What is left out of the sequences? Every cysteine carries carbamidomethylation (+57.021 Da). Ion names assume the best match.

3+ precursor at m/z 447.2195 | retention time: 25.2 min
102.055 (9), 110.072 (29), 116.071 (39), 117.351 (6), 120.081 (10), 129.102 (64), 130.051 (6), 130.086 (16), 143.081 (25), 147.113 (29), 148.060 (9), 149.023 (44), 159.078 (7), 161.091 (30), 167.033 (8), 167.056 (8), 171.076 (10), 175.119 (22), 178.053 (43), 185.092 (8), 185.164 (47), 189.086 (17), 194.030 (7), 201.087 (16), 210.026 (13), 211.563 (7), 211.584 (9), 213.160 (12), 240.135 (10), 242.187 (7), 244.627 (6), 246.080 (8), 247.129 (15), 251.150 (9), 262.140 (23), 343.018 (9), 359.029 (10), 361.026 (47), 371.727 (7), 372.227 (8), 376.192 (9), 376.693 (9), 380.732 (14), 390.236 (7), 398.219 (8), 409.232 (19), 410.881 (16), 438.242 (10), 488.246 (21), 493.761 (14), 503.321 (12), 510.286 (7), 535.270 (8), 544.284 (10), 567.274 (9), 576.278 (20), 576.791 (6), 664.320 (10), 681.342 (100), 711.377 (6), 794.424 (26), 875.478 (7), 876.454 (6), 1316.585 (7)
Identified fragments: 147.113 is y_1 +K; 262.140 is y_2 +D; 390.236 is y_3 +K; 503.321 is y_4 +L; 380.732 is y_6²⁺ +EK; 875.478 is y_7 +D; 438.242 is y_7²⁺; 576.278 is y_9²⁺ +M[Oxidation]E; 189.086 is b_2 +ST; 129.102 is y_1-H2O; 130.086 is y_1-NH3; 372.227 is y_3-H2O; 371.727 is y_6-H2O²⁺; 493.761 is y_8-H2O²⁺; 544.284 is y_9-CH4SO²⁺; 567.274 is y_9-H2O²⁺; 171.076 is b_2-H2O; 161.091 is a_2; 102.055 is E immonium
Top hit: STM[Oxidation]EDEKLKDK
Conf.: almost certain, 99%
Other candidates: -
Modifications: oxidation on M3 | Molecular formula: C54H94N14O23S | Calculated monoisotopic mass: 1338.6337 Da | Error: +2.2 ppm | Bonds covered: 7 of 10 | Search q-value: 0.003 | Neutral mass: 1338.637 Da

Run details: Digestion enzyme: trypsin. The mass spectrometer used was Q Exactive, with HCD as the fragmentation method.